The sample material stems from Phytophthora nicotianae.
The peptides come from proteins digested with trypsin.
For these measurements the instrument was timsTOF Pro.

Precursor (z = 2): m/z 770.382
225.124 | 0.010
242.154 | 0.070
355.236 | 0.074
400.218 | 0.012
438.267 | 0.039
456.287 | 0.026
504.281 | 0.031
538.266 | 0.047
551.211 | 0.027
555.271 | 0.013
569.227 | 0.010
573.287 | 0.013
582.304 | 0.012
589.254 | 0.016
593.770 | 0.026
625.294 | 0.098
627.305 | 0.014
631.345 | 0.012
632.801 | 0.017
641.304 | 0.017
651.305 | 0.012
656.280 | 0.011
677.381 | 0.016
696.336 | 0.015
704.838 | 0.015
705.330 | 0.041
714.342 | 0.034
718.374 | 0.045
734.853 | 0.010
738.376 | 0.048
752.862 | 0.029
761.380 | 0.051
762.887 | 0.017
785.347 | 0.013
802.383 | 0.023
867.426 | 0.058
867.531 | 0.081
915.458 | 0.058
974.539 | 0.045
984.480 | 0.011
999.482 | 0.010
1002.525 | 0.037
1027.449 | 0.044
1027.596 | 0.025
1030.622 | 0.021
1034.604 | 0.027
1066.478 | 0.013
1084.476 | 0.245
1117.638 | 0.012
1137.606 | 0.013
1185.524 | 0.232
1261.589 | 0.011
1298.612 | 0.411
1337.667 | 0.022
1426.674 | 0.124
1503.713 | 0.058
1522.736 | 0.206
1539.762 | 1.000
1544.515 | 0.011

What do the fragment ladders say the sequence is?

The 2+ precursor ion, m/z 770.382, has neutral mass 1538.749 Da.

Start at 19.018 (water plus a proton) and follow the y series from the C-terminus:
y ion 538.266: +519.248 = an unread stretch
y ion 625.294: +87.028 = S
y ion 738.376: +113.082 = L/I
y ion 867.426: +129.050 = E
y ion 1027.449: +160.023 = C(+57.02)
y ion 1084.476: +57.027 = G
y ion 1185.524: +101.048 = T
y ion 1298.612: +113.088 = L/I
y ion 1426.674: +128.062 = Q
Last y ion to whole peptide (MH+): 113.08 = L/I

The b series is read from the N-terminus and starts from a proton (1.007):
b2 242.154: +241.147 = perhaps L/I + Q (order unknown)
b3 355.236: +113.082 = L/I
b4 456.287: +101.051 = T
b ion 802.383: +346.096 = perhaps C(+57.02) + W (order unknown)
b ion 915.458: +113.075 = L/I

From these steps alone: LQLTGC[+57.0215]ELS{519.248}. Leu and Ile weigh the same, so both are written L.

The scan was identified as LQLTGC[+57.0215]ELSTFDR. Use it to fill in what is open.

519.248: TFDR, 519.244 by calculation
Its calculated mass is 1538.740 Da, and the precursor gives 1538.749.

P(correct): 0.99
Annotation:
| m/z | ion |
|---|---|
| 225.124 | b2-NH3 |
| 242.154 | b2 |
| 355.236 | b3 |
| 400.218 | internal-QLTG |
| 438.267 | b4-H2O |
| 456.287 | b4 |
| 538.266 | y4 |
| 625.294 | y5 |
| 641.304 | y11-NH3 2+ |
| 704.838 | y12-H2O 2+ |
| 705.330 | y12-NH3 2+ |
| 738.376 | y6 |
| 761.380 | precursor-H2O 2+ |
| 785.347 | b7-NH3 |
| 802.383 | b7 |
| 867.426 | y7 |
| 915.458 | b8 |
| 984.480 | b9-H2O |
| 1027.449 | y8 |
| 1066.478 | y9-H2O |
| 1084.476 | y9 |
| 1185.524 | y10 |
| 1298.612 | y11 |
| 1426.674 | y12 |
| 1539.762 | precursor |